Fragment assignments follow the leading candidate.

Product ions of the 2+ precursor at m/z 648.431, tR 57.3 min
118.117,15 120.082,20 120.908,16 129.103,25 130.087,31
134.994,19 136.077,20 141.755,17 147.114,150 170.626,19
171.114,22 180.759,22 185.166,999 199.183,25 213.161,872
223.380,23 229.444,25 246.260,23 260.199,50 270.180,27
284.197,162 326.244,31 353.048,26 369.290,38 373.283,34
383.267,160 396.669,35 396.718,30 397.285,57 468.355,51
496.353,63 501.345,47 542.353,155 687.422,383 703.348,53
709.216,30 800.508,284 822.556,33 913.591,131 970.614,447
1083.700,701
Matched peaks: [(185.166, "a2"), (213.161, "b2"), (1083.700, "y9"), (970.614, "y8"), (687.422, "y5"), (800.508, "y6"), (284.197, "LGL internal"), (383.267, "b4"), (542.353, "y9^2"), (147.114, "y1"), (913.591, "y7"), (496.353, "b5"), (397.285, "LGLL internal"), (468.355, "a5"), (260.199, "y2"), (501.345, "y4"), (373.283, "y3"), (130.087, "y1-NH3"), (326.244, "b3"), (270.180, "VLG internal"), (129.103, "y1-H2O"), (171.114, "LG internal")]
Peptide: LVLGLLWQIIK
How sure: high
Runners-up: none in contention
Mods: none
Theoretical neutral mass: 1294.8377 Da
Matched intensity: 91%
Bond coverage: 9 of 10
Measured neutral mass: 1294.847 Da
Order not fixed by the main ion series: L1-V2

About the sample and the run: The material is from Homo sapiens. Fragmentation method: HCD.